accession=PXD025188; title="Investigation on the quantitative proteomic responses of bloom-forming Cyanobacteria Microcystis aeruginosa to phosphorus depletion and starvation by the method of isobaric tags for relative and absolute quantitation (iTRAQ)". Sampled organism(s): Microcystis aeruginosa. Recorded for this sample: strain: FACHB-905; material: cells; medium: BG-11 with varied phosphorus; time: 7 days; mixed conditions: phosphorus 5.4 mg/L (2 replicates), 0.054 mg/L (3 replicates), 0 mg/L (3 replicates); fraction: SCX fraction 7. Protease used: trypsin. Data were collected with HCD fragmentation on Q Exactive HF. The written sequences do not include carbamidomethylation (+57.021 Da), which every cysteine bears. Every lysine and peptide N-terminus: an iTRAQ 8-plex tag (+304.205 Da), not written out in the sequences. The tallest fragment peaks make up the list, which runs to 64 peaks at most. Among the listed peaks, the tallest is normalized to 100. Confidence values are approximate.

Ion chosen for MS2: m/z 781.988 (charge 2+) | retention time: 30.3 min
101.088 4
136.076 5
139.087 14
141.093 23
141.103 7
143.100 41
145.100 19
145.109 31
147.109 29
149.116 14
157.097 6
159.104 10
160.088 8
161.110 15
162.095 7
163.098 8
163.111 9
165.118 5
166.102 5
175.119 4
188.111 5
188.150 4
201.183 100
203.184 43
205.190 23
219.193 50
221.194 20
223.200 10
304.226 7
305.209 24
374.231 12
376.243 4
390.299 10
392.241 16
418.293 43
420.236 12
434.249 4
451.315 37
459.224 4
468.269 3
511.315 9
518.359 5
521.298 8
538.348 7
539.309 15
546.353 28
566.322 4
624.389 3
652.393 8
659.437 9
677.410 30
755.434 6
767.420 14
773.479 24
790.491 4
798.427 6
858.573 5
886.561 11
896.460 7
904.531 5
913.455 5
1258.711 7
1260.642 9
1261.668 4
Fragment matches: 305.209 = whole tag | 390.299 = a1 | 418.293 = b1 | 451.315 = y1 | 518.359 = a2 | 546.353 = b2 | 659.437 = b3 | 677.410 = y3 | 773.479 = b4 | 790.491 = y4 | 886.561 = b5 | 904.531 = y5
Best hit: LQINLPEK
Estimated probability: 98%
Next best: none close
PTMs: only the fixed ones
Intensity explained: 25%
Bonds covered: 6 of 7
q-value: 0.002
Protein: Organic solvent tolerance protein OstA (MAE_51220, B0JX57)
Position in protein: 206-213
Residues whose order the peaks leave open: P6-E7